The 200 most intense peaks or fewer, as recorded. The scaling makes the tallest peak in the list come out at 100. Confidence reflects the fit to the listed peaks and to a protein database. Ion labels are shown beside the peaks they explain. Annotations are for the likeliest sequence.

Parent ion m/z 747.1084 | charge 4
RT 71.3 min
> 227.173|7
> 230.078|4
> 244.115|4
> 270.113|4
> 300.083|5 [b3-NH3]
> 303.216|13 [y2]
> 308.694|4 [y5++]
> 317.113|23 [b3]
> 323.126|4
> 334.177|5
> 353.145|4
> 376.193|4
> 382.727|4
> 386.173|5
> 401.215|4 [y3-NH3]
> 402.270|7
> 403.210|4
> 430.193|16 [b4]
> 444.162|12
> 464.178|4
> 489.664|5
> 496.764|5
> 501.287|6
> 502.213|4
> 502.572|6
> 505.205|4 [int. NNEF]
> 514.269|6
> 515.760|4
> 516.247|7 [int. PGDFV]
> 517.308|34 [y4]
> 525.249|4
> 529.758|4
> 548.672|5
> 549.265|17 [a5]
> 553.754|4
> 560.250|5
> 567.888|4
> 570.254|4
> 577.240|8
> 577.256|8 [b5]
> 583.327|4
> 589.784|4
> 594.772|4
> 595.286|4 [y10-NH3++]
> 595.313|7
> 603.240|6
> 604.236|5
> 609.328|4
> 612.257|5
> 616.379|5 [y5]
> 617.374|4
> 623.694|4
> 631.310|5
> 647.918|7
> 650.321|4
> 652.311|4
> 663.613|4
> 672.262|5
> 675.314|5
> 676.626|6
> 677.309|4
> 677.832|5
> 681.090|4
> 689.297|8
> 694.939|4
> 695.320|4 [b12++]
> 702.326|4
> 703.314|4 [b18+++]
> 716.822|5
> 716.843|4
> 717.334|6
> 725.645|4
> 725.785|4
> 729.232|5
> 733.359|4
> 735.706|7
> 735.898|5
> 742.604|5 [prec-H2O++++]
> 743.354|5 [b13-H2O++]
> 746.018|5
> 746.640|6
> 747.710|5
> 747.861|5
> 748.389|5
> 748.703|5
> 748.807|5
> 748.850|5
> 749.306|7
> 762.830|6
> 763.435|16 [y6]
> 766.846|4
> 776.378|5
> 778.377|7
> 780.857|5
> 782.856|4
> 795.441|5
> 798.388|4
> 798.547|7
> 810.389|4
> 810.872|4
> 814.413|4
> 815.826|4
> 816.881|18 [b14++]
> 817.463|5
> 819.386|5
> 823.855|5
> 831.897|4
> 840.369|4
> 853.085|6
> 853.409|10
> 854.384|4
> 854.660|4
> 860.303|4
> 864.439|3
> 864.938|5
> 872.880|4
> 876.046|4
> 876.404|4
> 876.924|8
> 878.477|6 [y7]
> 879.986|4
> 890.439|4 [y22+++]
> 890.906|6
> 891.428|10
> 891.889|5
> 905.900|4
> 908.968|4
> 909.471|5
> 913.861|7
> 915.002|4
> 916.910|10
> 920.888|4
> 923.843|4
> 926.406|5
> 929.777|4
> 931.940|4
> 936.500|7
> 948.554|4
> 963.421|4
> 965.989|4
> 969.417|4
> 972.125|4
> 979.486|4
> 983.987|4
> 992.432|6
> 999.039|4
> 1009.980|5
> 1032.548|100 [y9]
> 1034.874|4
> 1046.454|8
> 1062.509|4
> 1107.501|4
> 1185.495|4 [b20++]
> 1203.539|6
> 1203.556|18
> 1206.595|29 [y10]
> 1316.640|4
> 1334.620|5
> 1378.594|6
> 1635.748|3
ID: SNDLFPVHHLDNNEFC(pam)PGDFVVDKR, high
Modified residues: propionamide on C16; Chemical formula: C132H193N37O41S; Theoretical neutral mass: 2984.3875 Da; Precursor mass error: +5.7 ppm; Backbone bonds with an ion: 12 of 24; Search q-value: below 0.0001

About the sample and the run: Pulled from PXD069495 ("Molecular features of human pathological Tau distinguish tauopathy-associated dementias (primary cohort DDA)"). Species sampled: Homo sapiens. Recorded for this sample: material: cerebral cortex; clinical group: chronic traumatic encephalopathy; extract: sarkosyl-insoluble fraction. Peptides were produced with trypsin as the protease. Source instrument: timsTOF Pro.